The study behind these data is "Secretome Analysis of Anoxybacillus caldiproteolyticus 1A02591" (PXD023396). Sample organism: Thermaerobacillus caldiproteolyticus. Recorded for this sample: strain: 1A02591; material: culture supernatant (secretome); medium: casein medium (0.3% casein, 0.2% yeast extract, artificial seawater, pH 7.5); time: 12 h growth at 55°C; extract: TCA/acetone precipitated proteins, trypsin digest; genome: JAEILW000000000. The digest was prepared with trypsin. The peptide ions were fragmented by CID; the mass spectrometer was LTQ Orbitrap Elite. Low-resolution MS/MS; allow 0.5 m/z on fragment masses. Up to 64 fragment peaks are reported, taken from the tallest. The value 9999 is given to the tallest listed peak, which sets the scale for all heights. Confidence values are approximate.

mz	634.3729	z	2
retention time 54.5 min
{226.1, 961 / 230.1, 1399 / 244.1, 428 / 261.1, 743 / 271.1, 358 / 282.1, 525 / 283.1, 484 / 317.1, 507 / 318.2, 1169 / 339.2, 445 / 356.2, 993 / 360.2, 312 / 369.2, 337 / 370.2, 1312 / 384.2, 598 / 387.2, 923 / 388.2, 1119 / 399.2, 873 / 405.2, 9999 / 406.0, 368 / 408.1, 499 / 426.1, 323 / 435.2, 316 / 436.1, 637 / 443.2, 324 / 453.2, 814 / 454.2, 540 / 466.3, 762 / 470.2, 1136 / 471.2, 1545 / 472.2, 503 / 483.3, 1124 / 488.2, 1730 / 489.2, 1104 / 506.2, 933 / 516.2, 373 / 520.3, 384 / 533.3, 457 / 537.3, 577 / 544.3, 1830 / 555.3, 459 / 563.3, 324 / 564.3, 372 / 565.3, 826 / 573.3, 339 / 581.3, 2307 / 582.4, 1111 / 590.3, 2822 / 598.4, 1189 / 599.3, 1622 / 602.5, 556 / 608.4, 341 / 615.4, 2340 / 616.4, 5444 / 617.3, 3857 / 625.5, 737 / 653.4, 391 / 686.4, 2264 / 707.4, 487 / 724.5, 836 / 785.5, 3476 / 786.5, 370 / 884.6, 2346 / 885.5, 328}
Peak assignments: [(544.3, "y5"), (615.4, "y6 +A"), (686.4, "y7 +A"), (785.5, "y8 +V"), (884.6, "y9 +V"), (271.1, "b3 +VGN"), (384.2, "b4 +I"), (483.3, "b5 +V"), (653.4, "b7 +VA"), (724.5, "b8 +A"), (598.4, "y6-17"), (466.3, "b5-17"), (564.3, "b6-18"), (565.3, "b6-17"), (707.4, "b8-17"), (356.2, "a4"), (786.5, "y8 iso1"), (885.5, "y9 iso1")]
Ranked matches: {"VGNIVVAAPTQAK": "99%"}
PTMs: none
Formula: C56H98N16O17
Error: +1.3 ppm
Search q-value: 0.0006
Taxon: Thermaerobacillus caldiproteolyticus